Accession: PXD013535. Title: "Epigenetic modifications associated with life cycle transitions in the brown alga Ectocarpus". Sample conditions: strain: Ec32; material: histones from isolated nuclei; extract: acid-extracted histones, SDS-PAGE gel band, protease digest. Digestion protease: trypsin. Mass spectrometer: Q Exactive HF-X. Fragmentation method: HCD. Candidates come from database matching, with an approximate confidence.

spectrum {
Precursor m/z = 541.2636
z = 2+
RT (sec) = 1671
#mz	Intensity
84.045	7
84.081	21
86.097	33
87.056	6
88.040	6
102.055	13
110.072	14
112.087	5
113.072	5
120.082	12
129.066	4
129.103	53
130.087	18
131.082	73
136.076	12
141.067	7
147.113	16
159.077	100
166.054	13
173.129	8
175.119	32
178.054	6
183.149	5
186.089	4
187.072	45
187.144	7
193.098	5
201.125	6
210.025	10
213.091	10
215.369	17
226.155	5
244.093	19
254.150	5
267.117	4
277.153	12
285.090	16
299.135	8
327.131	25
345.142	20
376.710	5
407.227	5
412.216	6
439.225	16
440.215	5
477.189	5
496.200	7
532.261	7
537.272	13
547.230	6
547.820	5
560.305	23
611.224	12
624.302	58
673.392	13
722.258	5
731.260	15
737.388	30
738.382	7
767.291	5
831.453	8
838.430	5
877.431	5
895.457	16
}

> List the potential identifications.
1) DAGTISGM[Oxidation]SVK: near certain

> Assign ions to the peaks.
m/z 84.081: immonium K-NH3
m/z 86.097: immonium L/I
m/z 88.040: a1
m/z 129.066: int AG
m/z 129.103: y1-H2O
m/z 130.087: y1-NH3
m/z 147.113: y1
m/z 159.077: a2
m/z 173.129: int IS-CO
m/z 187.072: b2
m/z 201.125: int IS
m/z 244.093: b3
m/z 327.131: b4-H2O
m/z 345.142: b4
m/z 439.225: y9-H2O^2+
m/z 440.215: b5-H2O
m/z 532.261: p-H2O^2+
m/z 537.272: y5
m/z 560.305: y6-CH4SO
m/z 624.302: y6
m/z 673.392: y7-CH4SO
m/z 737.388: y7
m/z 831.453: y9-CH4SO
m/z 838.430: y8
m/z 895.457: y9

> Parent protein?
Molecular chaperones GRP78/BiP/KAR2, HSP70 superfamily (HSP, D7FQC8), residues 187 to 197.

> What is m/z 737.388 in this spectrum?
The identity of the m/z 737.388 peak is y7: the last 7 residues (ISGMSVK), charge 1+.

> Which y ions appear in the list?
y1, y5, y6, y7, y8 and y9.